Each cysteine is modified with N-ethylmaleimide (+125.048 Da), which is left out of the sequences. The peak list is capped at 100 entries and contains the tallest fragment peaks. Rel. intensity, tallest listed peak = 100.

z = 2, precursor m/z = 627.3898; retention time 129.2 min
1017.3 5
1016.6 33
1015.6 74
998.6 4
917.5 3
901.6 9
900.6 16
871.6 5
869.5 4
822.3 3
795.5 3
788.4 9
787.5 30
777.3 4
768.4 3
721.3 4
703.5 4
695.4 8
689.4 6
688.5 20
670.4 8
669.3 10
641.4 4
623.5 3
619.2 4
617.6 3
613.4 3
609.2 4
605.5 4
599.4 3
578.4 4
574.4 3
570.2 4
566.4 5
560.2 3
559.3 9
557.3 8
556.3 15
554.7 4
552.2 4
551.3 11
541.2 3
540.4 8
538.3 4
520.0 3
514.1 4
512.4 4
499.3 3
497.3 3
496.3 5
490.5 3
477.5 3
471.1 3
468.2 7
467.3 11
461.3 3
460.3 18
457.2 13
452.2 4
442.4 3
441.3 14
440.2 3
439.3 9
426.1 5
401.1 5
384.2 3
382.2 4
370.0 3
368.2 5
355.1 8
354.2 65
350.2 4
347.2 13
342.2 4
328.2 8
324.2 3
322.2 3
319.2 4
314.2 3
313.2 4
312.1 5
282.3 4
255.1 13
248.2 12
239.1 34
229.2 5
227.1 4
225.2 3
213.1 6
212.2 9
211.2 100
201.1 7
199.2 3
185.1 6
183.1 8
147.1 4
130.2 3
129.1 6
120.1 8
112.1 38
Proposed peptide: [Delta:H(2)C(2)]-VLDLVEVLVTK
ID confidence: 85%
Error: +0.6 ppm | Bond coverage: 9 of 10 | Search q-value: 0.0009 | Taxon: Homo sapiens | Measured neutral mass: 1252.765 Da | Stretches of unproven order: V1-L2
Fragment matches:
ion	m/z
y1-18	129.1
y1	147.1
a2	211.2
b2	239.1
y2	248.2
y3	347.2
b3	354.2
b3 iso1	355.1
a4	439.3
y4	460.3
y4 iso1	461.3
b4	467.3
y5	559.3
y5 iso1	560.2
b5	566.4
y6	688.5
y6 iso1	689.4
b6	695.4
y7	787.5
y7 iso1	788.4
y8	900.6
y8 iso1	901.6
y9	1015.6
y9 iso1	1016.6

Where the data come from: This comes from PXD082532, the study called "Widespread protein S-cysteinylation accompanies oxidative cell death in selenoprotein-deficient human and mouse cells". Species listed for the study: Homo sapiens and Mus musculus. The sample: extract: in-gel tryptic digest. The digesting enzyme was trypsin. Precursors were fragmented using HCD; instrument: Orbitrap Fusion Lumos. Fragment tolerance: 0.5 m/z.